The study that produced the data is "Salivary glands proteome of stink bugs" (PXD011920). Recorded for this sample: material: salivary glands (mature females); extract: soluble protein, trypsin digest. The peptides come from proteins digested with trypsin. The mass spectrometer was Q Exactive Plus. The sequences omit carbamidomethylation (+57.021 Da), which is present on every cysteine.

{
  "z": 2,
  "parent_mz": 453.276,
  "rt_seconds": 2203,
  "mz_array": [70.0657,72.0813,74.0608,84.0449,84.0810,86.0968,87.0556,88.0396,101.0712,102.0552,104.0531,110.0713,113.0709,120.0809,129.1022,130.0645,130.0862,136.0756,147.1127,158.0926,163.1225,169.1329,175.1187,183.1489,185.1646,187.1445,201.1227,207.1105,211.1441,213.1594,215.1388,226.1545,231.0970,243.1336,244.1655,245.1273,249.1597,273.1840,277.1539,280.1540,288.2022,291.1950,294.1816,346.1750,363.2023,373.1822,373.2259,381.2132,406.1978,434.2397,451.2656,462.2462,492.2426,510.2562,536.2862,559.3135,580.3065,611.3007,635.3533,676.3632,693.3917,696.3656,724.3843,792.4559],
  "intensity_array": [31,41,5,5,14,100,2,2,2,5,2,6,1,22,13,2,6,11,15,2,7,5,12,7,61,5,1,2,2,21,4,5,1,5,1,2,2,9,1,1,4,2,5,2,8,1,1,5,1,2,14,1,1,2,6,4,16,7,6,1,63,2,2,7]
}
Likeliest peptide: LVLEYLR - very low / IVLEYLR - very low / IVLEYIR - very low
Leucine and isoleucine cannot be told apart here.
Observed mass: 904.537 Da
Ions assigned for the first candidate: [(72.0813, "V immonium"), (84.0449, "E-H2O immonium"), (86.0968, "L/I immonium"), (102.0552, "E immonium"), (136.0756, "Y immonium"), (158.0926, "y1-NH3"), (175.1187, "y1"), (185.1646, "a2"), (213.1594, "b2"), (215.1388, "internal-LE-CO"), (243.1336, "internal-LE"), (249.1597, "internal-YL-CO"), (277.1539, "internal-YL"), (288.2022, "y2"), (406.1978, "internal-LEY"), (434.2397, "y3-NH3"), (451.2656, "y3"), (580.3065, "y4"), (676.3632, "y5-NH3"), (693.3917, "y5"), (792.4559, "y6")]